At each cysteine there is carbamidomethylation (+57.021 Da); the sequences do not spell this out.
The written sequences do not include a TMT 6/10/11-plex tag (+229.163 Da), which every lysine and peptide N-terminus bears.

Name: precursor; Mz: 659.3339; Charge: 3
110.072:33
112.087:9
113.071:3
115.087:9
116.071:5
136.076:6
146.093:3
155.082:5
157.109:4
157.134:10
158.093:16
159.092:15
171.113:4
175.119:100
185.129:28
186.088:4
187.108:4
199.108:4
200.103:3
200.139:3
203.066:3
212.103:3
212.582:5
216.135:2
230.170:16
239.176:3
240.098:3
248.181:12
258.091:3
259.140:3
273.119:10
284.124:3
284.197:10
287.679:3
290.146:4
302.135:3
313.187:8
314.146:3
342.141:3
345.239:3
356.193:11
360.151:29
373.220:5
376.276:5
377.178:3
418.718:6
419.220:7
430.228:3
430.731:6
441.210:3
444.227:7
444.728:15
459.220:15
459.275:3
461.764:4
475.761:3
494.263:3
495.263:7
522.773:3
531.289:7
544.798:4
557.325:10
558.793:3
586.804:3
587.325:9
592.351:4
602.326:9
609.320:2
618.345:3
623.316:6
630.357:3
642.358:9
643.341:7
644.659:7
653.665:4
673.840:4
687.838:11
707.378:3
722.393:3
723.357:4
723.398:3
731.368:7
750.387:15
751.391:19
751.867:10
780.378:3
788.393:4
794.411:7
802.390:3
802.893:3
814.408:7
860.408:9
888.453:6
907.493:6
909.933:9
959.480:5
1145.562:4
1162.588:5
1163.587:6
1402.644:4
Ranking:
1. STRPCWVEEAGTPTR, very strong
Precursor error: +0.7 ppm
Intensity explained: 38%
Bond coverage: 10 of 14
Measured neutral mass: 1974.980 Da
Stretches of unproven order: S1-R3, P4-C5, P13-T14
Labelled peaks: immonium R-NH3 112.09; y(1)-H2O 157.11; y(1)-NH3 158.09; immonium W 159.09; y(1) 175.12; cleaved tag 230.17; y(2)-NH3 259.14; b(3)++ 287.68; y(3)-NH3 356.19; y(3) 373.22; y(5) 531.29; b(3)-NH3 557.33; b(7)++ 558.79; y(6) 602.33; b(8)++ 623.32; precursor-NH3+++ 653.67; b(9)++ 687.84; b(10)++ 723.36; y(7) 731.37; b(11)++ 751.87; b(12)++ 802.39; b(12)++ 13C 802.89; b(5)-NH3 814.41; y(8) 860.41; y(9) 959.48; y(10) 1145.56; y(12) 1402.64

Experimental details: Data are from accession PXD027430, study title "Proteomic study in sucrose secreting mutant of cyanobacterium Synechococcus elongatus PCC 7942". Derived from Synechococcus elongatus PCC 7942 = FACHB-805. Protein pellets digested with trypsin in ammonium bicarbonate/trifluoroethanol after TCEP/iodoacetamide; C18 StageTip cleanup; TMT labelling, pooled, SepPak cleanup; nanoLC C18 125 min gradient; Q Exactive HF-X, top-10 HCD. The proteins were cleaved with trypsin.